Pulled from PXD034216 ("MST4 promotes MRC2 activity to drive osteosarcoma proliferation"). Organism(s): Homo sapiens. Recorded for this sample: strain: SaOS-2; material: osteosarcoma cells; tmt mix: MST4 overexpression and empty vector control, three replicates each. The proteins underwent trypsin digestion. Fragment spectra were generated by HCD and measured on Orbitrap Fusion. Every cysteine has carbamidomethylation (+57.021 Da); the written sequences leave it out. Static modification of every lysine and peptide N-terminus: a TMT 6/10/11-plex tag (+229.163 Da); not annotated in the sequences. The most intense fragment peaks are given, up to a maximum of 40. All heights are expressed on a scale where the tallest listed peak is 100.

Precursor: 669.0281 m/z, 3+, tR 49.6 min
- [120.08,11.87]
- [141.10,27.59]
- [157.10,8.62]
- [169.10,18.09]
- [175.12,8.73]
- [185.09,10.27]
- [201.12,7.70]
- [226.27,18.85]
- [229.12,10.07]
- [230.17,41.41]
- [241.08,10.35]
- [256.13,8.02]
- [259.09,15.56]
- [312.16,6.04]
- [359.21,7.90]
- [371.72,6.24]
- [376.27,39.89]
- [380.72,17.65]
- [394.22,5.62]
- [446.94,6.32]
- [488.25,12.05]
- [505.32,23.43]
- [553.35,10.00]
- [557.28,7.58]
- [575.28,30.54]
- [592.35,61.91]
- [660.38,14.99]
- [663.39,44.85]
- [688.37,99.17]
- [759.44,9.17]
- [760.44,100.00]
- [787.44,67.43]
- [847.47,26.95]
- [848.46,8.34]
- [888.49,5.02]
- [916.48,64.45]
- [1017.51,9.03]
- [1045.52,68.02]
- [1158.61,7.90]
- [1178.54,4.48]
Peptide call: EESLVEELSPASEK 0.99
Modifications: only the fixed ones | Elemental formula: C81[13C]8H147N17[15N]2O32 | Calculated mass: 2004.0669 Da | Precursor error: -2.2 ppm | Matched intensity: 91% | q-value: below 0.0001 | Protein match: Bcl-2-like protein 13 (BCL2L13, Q9BXK5) | Position in protein: 418-431 | Organism: Homo sapiens | Precursor neutral mass: 2004.062 Da | Order not fixed by the main ion series: none
Labelled peaks: 376.27 -> y1; 505.32 -> y2; 592.35 -> y3; 663.39 -> y4; 760.44 -> y5; 380.72 -> y5²⁺; 847.47 -> y6; 359.21 -> b1; 488.25 -> b2; 575.28 -> b3; 688.37 -> b4; 787.44 -> b5; 916.48 -> b6; 1045.52 -> b7; 1158.61 -> b8; 371.72 -> y5-H2O²⁺; 557.28 -> b3-H2O; 660.38 -> a4; 759.44 -> a5; 888.49 -> a6; 141.10 -> int PA-CO; 157.10 -> int SP-CO; 169.10 -> int PA; 185.09 -> int SP; 201.12 -> int SL; 229.12 -> int VE; 241.08 -> int EE-H2O; 256.13 -> int SPA; 259.09 -> int EE; 230.17 -> cleaved tag